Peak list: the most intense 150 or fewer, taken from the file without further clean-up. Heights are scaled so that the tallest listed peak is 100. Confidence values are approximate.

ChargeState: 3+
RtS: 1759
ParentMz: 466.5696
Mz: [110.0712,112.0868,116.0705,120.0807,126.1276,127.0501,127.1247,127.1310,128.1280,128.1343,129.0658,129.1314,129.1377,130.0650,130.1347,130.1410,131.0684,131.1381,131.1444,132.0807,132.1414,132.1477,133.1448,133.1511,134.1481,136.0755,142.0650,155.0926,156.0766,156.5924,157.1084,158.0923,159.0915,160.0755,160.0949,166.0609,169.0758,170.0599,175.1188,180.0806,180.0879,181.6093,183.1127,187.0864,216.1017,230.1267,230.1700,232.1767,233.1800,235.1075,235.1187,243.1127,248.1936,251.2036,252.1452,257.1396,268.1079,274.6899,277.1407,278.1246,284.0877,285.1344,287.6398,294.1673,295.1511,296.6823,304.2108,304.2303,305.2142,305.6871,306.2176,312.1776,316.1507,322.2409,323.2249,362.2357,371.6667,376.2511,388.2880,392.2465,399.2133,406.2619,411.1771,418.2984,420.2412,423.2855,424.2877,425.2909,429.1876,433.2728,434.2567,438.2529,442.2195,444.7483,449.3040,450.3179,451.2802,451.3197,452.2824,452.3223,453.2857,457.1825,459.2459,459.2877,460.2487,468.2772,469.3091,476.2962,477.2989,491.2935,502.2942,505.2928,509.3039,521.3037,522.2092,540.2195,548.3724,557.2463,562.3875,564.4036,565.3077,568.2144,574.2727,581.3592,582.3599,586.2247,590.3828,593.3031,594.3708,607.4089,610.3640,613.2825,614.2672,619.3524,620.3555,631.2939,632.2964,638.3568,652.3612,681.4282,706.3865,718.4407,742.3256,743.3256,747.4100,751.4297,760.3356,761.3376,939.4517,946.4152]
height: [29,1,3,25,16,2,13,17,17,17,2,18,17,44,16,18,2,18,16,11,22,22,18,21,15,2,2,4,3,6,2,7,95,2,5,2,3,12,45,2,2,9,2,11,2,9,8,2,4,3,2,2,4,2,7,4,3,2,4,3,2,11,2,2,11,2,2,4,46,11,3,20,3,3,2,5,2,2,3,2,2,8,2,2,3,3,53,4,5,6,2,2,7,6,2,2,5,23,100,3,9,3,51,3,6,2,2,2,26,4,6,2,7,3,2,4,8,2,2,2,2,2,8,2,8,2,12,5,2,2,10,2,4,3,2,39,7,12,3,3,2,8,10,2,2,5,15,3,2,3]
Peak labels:
- 175.1188: y1 +R
- 312.1776: y2 +H
- 156.5924: y2++
- 459.2459: y3 +F
- 230.1267: y3++
- 574.2727: y4 +D
- 287.6398: y4++
- 631.2939: y5 +G
- 316.1507: y5++
- 760.3356: y6 +E
- 946.4152: y7 +W
- 452.2824: b1 +[TMTpro]-F
- 638.3568: b2 +W
- 939.4517: b5 +EGD
- 157.1084: y1-H2O
- 158.0923: y1-NH3
- 294.1673: y2-H2O
- 295.1511: y2-NH3
- 442.2195: y3-NH3
- 557.2463: y4-NH3
- 613.2825: y5-H2O
- 614.2672: y5-NH3
- 742.3256: y6-H2O
- 371.6667: y6-H2O++
- 424.2877: a1
- 610.3640: a2
- 257.1396: int FH-CO
- 285.1344: int FH
- 457.1825: int GDFH
- 110.0712: imm(H)
- 112.0868: imm(R-NH3)
- 120.0807: imm(F)
- 159.0915: imm(W)
- 305.2142: intact tag
- 126.1276: tag reporter
- 127.1247: tag reporter
- 127.1310: tag reporter
- 128.1280: tag reporter
- 128.1343: tag reporter
- 129.1314: tag reporter
- 129.1377: tag reporter
- 130.1347: tag reporter
- 130.1410: tag reporter
- 131.1381: tag reporter
- 131.1444: tag reporter
- 132.1414: tag reporter
- 132.1477: tag reporter
- 133.1448: tag reporter
- 133.1511: tag reporter
- 134.1481: tag reporter
- 160.0949: imm(W) 13C
- 306.2176: intact tag 13C
- 425.2909: a1 13C
- 453.2857: b1 13C
- 460.2487: y3 13C
- 632.2964: y5 13C
- 743.3256: y6-H2O 13C
- 761.3376: y6 13C
Likeliest peptide: [TMTpro]-FWEGDFHR - 0.99
Precursor error: +1.5 ppm | Intensity explained: 70% | Backbone bonds with an ion: 7 of 7 | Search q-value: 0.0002 | Species: Homo sapiens

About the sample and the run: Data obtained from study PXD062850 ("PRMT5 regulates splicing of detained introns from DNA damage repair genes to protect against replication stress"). The sample originates from Homo sapiens. Sample conditions: material: Merkel cell carcinoma cells. The proteins underwent trypsin digestion. Spectra were recorded on Orbitrap Eclipse using HCD fragmentation.